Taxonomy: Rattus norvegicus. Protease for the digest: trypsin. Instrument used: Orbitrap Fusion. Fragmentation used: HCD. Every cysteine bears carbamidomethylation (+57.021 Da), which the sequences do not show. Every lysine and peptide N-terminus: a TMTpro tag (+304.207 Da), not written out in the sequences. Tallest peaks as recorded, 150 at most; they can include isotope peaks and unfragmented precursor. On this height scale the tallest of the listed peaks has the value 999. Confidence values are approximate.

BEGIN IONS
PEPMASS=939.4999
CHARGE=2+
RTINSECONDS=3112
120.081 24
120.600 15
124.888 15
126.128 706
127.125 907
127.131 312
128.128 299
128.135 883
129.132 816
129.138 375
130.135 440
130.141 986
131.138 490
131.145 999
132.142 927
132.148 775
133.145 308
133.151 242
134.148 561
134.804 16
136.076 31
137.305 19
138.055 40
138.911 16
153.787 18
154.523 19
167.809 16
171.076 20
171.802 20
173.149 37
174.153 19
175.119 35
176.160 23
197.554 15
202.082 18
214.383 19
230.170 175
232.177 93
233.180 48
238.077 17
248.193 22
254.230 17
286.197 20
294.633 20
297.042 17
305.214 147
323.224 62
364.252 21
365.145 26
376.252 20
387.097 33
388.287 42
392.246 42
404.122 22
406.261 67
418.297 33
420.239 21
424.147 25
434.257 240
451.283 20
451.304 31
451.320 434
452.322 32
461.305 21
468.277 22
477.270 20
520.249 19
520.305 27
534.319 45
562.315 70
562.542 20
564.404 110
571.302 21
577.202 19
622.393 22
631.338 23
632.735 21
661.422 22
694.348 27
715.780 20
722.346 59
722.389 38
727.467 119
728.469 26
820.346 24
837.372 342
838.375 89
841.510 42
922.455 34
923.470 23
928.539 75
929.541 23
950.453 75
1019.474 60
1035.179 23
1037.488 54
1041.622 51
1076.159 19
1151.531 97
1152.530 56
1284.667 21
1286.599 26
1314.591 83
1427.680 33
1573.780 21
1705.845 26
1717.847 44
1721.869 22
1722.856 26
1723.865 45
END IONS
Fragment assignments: [(451.320, "y1 +K"), (564.404, "y2 +L"), (727.467, "y3 +Y"), (841.510, "y4 +N"), (928.539, "y5 +S"), (1041.622, "y6 +L"), (434.257, "b1 +E"), (562.315, "b2 +Q"), (722.346, "b3 +C"), (837.372, "b4 +D"), (950.453, "b5 +L"), (1037.488, "b6 +S"), (1151.531, "b7 +N"), (1314.591, "b8 +Y"), (1427.680, "b9 +L"), (820.346, "b4-NH3"), (1019.474, "b6-H2O"), (406.261, "a1"), (534.319, "a2"), (694.348, "a3"), (1286.599, "a8"), (202.082, "internal-SN"), (365.145, "internal-SNY"), (404.122, "internal-QCD"), (136.076, "Y immonium"), (305.214, "cleaved tag"), (126.128, "reporter ion"), (127.125, "reporter ion"), (127.131, "reporter ion"), (128.128, "reporter ion"), (128.135, "reporter ion"), (129.132, "reporter ion"), (129.138, "reporter ion"), (130.135, "reporter ion"), (130.141, "reporter ion"), (131.138, "reporter ion"), (131.145, "reporter ion"), (132.142, "reporter ion"), (132.148, "reporter ion"), (133.145, "reporter ion"), (133.151, "reporter ion"), (134.148, "reporter ion"), (452.322, "y1+i"), (728.469, "y3+i"), (838.375, "b4+i"), (929.541, "y5+i"), (1152.530, "b7+i")]
Proposed peptide: EQCDLSNYLK (near certain)
Modified residues: only the fixed ones | Elemental formula: C69[13C]14H134N16[15N]4O26S | Precursor error: +0.1 ppm | Matched intensity: 88% | Bond coverage: 9 of 9 | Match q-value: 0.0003 | Source protein: RB1-inducible coiled-coil protein 1 (Rb1cc1, D3ZHK4) | Observed mass: 1876.985 Da